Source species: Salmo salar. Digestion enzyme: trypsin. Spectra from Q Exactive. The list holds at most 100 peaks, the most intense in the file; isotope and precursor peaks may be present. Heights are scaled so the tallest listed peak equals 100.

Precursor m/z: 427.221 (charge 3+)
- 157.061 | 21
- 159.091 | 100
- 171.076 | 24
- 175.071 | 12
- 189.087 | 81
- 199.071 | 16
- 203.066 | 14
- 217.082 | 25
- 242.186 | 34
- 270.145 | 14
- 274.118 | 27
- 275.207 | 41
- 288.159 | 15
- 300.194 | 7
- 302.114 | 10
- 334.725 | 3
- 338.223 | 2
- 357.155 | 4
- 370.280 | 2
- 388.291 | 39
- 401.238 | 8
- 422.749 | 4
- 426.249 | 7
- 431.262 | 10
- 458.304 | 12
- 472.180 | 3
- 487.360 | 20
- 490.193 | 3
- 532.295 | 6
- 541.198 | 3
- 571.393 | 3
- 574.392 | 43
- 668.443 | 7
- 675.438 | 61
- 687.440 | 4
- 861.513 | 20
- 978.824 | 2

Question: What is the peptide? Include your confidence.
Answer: DTSDWTSVLKK (prob. 99%)

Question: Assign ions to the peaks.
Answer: 275.21 -> y2, 388.29 -> y3, 487.36 -> y4, 574.39 -> y5, 675.44 -> y6, 338.22 -> y6^2, 861.51 -> y7, 431.26 -> y7^2, 532.30 -> y9^2, 217.08 -> b2, 370.28 -> y3-H2O, 422.75 -> y7-NH3^2, 199.07 -> b2-H2O, 189.09 -> a2, 175.07 -> SD-CO internal, 203.07 -> SD internal, 242.19 -> LK internal, 274.12 -> DW-CO internal, 300.19 -> SVL internal, 302.11 -> DW internal, 401.24 -> TSVL internal, 490.19 -> TSDW internal, 159.09 -> W immonium

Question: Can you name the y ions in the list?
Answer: y2, y3, y4, y5, y6, y7 and y9.

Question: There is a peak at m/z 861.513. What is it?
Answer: m/z 861.513: y7, the last 7 residues (WTSVLKK), charge 1+.

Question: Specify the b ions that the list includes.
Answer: b2.

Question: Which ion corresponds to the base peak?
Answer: At m/z 159.091 the ion is W immonium, which denotes the immonium ion of tryptophan.